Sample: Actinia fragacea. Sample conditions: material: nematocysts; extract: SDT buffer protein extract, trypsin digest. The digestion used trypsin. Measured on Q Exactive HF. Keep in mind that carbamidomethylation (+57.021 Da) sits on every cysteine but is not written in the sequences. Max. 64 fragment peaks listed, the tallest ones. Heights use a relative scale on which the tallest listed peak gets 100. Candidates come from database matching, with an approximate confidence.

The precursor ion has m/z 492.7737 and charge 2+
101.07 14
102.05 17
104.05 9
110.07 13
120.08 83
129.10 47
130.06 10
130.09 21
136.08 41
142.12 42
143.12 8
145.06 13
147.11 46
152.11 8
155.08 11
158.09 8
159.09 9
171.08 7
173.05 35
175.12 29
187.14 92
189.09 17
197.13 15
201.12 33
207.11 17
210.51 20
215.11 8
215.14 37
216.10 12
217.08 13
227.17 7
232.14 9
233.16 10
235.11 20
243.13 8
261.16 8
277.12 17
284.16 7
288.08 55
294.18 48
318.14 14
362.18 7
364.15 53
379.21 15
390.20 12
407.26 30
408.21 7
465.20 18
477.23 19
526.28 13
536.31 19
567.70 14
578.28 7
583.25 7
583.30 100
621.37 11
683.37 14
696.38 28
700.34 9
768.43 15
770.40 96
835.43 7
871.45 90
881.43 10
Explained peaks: 147.11 (y1), 294.18 (y2), 407.26 (y3), 536.31 (y4), 683.37 (y5), 770.40 (y6), 871.45 (y7), 215.14 (b2), 578.28 (b5), 129.10 (y1-H2O), 130.09 (y1-NH3), 197.13 (b2-H2O), 284.16 (b3-H2O), 187.14 (a2), 364.15 (SFE internal), 390.20 (FEL internal), 465.20 (TSFE internal), 477.23 (SFEL internal), 102.05 (immonium E), 120.08 (immonium F)
Likeliest peptide: ITSFELFK
Confidence: confident
Lower-ranked matches: none
Formula: C48H73N9O13 | Precursor error: +0.1 ppm | Share of listed intensity explained: 50% | Cleavages seen: 7 of 7 | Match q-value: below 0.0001 | From protein: Nck-associated protein 1 homolog isoform X2 (LOC116294716, A0A6P8I037) | Stretches of unproven order: none